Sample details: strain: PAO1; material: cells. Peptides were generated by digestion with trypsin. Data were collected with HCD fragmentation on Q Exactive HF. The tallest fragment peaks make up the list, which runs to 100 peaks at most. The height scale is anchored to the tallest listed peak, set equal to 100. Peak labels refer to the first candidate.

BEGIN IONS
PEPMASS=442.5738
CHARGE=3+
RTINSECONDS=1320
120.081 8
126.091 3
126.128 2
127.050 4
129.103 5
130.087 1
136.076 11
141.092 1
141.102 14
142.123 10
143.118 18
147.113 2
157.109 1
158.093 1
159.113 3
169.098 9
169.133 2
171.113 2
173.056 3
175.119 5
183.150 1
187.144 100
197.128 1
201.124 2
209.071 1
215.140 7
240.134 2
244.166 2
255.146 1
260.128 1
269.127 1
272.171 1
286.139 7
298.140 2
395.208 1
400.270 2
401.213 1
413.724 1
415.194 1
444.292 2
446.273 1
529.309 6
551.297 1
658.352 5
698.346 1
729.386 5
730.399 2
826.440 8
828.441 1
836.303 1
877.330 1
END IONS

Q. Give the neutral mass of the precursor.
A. Taking the proton mass 1.00728 off the m/z and then multiplying by 3 gives 1324.700 Da.

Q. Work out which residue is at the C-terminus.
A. Lysine, symbol K.

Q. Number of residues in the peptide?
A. It contains 12 residues.

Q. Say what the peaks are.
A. y1-H2O = 129.10, y1-NH3 = 130.09, internal PA-CO = 141.10, internal LG-CO = 143.12, y1 = 147.11, internal PA = 169.10, internal LG = 171.11, internal GD = 173.06, a2 = 187.14, b2-H2O = 197.13, b2 = 215.14, y2 = 244.17, internal LGD = 286.14, internal PAE = 298.14, y3 = 400.27, y7^2 = 413.72, internal EER = 415.19, y4 = 529.31, y5 = 658.35, y6 = 729.39, y6 13C = 730.40, y7 = 826.44

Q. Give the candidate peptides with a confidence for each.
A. TLGDLPAEERPK - firm

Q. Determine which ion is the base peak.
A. The peak at m/z 187.144 belongs to a2, i.e. the first 2 residues (TL), charge 1+, minus CO.

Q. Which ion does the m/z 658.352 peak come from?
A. The m/z 658.352 peak is y5, meaning the last 5 residues (EERPK), charge 1+.

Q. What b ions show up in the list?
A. b2.

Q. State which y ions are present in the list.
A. y1, y2, y3, y4, y5, y6 and y7.